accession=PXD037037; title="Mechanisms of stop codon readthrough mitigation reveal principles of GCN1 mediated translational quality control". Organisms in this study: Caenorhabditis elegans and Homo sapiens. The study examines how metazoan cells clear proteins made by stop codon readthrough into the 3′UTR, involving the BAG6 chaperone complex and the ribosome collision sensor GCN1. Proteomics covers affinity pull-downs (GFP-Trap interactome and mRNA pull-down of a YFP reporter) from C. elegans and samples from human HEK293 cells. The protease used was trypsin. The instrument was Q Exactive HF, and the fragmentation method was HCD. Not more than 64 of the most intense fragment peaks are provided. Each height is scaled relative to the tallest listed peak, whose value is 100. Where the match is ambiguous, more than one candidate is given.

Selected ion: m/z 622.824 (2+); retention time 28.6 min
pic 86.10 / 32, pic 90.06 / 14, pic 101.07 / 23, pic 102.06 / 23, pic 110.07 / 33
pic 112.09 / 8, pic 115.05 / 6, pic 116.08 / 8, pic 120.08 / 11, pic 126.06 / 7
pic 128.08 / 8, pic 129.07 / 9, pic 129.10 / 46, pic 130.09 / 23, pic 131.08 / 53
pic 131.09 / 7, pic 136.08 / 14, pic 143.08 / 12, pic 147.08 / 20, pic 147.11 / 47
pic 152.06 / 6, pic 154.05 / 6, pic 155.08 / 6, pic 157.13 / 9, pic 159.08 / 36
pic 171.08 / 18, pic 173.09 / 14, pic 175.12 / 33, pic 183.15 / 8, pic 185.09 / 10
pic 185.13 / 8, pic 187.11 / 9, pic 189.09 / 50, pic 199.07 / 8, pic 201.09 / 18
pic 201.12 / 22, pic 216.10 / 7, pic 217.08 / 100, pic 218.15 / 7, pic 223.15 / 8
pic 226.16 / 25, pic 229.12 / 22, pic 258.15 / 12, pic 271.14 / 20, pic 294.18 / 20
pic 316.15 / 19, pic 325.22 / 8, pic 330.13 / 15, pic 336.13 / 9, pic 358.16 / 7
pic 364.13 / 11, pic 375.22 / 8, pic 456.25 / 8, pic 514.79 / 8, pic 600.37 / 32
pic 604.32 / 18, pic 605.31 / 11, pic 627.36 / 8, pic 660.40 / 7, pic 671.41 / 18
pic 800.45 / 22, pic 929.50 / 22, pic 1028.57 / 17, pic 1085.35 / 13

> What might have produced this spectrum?
SEVEEAPKVEK
P(correct): 99%

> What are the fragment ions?
y1 (147.11), y3 (375.22), y5 (600.37), y6 (671.41), y7 (800.45), y8 (929.50), y9 (1028.57), y9(2+) (514.79), b2 (217.08), b3 (316.15), y1-H2O (129.10), y1-NH3 (130.09), y2-H2O (258.15), y8-H2O(2+) (456.25), b2-H2O (199.07), a2 (189.09), int(PKV) (325.22), int(EEA) (330.13), int(EVE) (358.16), imm(E) (102.06)

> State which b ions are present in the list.
b2 and b3.

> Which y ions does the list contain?
y1, y3, y5, y6, y7, y8 and y9.